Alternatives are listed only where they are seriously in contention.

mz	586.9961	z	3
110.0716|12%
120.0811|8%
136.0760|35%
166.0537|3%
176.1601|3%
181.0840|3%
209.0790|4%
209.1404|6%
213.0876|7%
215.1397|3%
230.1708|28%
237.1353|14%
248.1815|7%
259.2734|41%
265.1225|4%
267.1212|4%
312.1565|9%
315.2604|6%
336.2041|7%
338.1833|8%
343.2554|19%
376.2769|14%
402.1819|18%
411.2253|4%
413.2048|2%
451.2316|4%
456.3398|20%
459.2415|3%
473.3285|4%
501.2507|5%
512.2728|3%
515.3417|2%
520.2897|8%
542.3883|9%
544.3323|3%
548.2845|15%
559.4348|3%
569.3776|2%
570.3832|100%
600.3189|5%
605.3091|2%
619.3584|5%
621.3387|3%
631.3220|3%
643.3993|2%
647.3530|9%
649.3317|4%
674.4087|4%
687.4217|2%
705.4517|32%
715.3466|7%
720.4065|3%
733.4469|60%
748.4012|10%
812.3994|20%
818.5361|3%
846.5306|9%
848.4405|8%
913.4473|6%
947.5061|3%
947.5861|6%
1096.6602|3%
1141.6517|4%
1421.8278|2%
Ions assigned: 570.3832: b3, 733.4469: b4, 136.0760: immonium Y, 705.4517: a4, 230.1708: intact tag, 456.3398: b2, 812.3994: y7, 343.2554: b1, 402.1819: y3, 548.2845: int. PDVVH, 237.1353: int. VH, 110.0716: immonium H, 748.4012: y7-CH4SO, 312.1565: int. PDV, 542.3883: a3, 647.3530: int. PDVVHV, 846.5306: b5, 338.1833: y3-CH4SO, 715.3466: y6, 336.2041: int. VVH, 213.0876: int. PD, 913.4473: y8, 947.5861: b6, 315.2604: a1, 209.1404: int. VH-CO, 501.2507: y4, 600.3189: y5, 451.2316: int. DVVH, 411.2253: int. PDVV, 265.1225: y2, 1141.6517: b8-H2O, 215.1397: int. IT, 818.5361: a5, 166.0537: y1, 413.2048: int. TPDV
Interpretation: (tmt)-LLNYITPDVVHVM(ox) [99%]
Formula: C78[13C]4H132N17[15N]O22S; Backbone bonds with an ion: 12 of 12; Protein: Vegetative protein 296 (sufC, P80866); Position in protein: 209-221; Organism: Bacillus subtilis; Peptide ends: one end was not made by the enzyme; Stretches of unproven order: none

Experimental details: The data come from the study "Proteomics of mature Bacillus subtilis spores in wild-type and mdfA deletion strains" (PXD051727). The material is from Bacillus subtilis PY79. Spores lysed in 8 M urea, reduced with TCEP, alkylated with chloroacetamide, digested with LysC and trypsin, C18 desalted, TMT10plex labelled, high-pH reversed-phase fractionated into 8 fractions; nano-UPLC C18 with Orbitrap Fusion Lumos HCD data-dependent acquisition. Sample details: strain: PY79; material: mature spores; extract: high pH reversed-phase peptide fraction; fraction: 5. Protein digestion was performed with trypsin.